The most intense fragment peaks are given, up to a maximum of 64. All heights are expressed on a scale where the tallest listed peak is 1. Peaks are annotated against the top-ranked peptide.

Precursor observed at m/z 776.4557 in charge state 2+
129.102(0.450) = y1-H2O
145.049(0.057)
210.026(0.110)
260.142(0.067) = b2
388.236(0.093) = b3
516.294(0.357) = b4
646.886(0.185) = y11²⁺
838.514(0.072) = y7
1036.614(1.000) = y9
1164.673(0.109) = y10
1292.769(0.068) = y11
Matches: {"MKKQPTPLRPVEK": 0.90}
Elemental formula: C69H122N20O18S
Explained intensity: 94%
Bonds covered: 4 of 12
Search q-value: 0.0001
Stretches of unproven order: M1-K2, P5-T6, P7-K13

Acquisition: The specimen is from Arabidopsis thaliana. Sample details: strain: Col-0; material: flower buds. Digestion was done with trypsin. Note that the instrument was Q Exactive.